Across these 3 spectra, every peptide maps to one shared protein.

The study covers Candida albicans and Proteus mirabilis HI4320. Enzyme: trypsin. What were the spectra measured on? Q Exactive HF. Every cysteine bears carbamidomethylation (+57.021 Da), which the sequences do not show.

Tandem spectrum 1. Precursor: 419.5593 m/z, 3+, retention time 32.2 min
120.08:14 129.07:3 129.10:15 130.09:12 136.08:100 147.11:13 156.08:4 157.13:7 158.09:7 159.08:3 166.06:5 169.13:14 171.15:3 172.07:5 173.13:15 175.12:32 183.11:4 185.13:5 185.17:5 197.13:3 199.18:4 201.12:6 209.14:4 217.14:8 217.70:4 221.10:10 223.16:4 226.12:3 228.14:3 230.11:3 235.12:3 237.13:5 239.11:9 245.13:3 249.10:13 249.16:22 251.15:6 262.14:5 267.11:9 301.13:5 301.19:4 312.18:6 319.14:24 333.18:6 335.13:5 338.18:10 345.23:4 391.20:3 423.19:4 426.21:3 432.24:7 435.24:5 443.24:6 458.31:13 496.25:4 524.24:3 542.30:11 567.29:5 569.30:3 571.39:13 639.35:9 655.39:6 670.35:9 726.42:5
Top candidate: YLNPVTHVADK
Probability correct: 99%
Lower-ranked matches: n/a
Assigned peaks: [(147.11, "y1"), (262.14, "y2"), (333.18, "y3"), (432.24, "y4"), (569.30, "y5"), (670.35, "y6"), (391.20, "b3"), (129.10, "y1-H2O"), (130.09, "y1-NH3"), (249.16, "a2"), (338.18, "VTH internal"), (435.24, "PVTH internal"), (136.08, "immonium Y")]

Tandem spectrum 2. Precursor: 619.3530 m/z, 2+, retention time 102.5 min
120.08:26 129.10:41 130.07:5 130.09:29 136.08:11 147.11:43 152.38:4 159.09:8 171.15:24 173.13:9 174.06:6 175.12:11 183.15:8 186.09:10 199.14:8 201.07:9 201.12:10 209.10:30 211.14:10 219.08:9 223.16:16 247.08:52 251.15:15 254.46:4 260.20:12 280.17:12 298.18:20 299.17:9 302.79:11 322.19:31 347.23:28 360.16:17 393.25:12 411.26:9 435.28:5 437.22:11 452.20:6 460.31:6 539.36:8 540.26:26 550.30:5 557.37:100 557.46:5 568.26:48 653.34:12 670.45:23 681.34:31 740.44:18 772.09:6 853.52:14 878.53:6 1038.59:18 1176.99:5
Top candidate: MDIAHIPLSLK
Probability correct: 99%
Lower-ranked matches: n/a
Assigned peaks: [(147.11, "y1"), (260.20, "y2"), (347.23, "y3"), (460.31, "y4"), (557.37, "y5"), (670.45, "y6"), (247.08, "b2"), (360.16, "b3"), (568.26, "b5"), (681.34, "b6"), (129.10, "y1-H2O"), (130.09, "y1-NH3"), (539.36, "y5-H2O"), (219.08, "a2"), (540.26, "a5"), (653.34, "a6"), (173.13, "LS-CO internal"), (183.15, "IP-CO internal"), (201.12, "LS internal"), (209.10, "AH internal"), (211.14, "IP internal"), (223.16, "HI-CO internal"), (251.15, "HI internal"), (280.17, "PLS-H2O internal"), (298.18, "PLS internal"), (322.19, "IAH internal"), (411.26, "IPLS internal"), (437.22, "DIAH internal")]

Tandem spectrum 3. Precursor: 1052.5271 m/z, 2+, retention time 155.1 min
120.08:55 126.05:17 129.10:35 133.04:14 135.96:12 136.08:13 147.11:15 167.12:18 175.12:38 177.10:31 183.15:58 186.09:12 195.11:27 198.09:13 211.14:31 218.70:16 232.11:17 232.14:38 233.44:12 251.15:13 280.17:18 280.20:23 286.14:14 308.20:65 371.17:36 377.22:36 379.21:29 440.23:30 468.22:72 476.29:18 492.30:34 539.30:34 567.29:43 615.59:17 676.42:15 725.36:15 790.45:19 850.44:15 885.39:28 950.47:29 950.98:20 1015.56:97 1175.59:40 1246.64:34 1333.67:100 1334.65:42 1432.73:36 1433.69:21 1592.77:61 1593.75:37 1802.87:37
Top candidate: GFPPICVSACPQNALLFGR
Probability correct: 99%
Lower-ranked matches: n/a
Assigned peaks: [(175.12, "y1"), (232.14, "y2"), (379.21, "y3"), (492.30, "y4"), (676.42, "y6"), (790.45, "y7"), (1015.56, "y9"), (1175.59, "y10"), (1246.64, "y11"), (1333.67, "y12"), (1432.73, "y13"), (1592.77, "y14"), (1802.87, "y16"), (950.47, "y17++"), (177.10, "a2"), (167.12, "PP-CO internal"), (183.15, "PI-CO internal"), (195.11, "PP internal"), (211.14, "PI internal"), (308.20, "PPI internal"), (371.17, "PIC internal"), (468.22, "PPIC internal"), (567.29, "PPICV internal"), (120.08, "immonium F"), (133.04, "immonium C(cam)")]

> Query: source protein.
Oxidoreductase, Fe-S subunit (PMI0067, B4EU04, Proteus mirabilis).

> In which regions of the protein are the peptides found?
MDIAHIPLSLK (69-79), YLNPVTHVADK (141-151), GFPPICVSACPQNALLFGR (163-181).

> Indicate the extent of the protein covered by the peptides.
41 out of 223 residues (18%).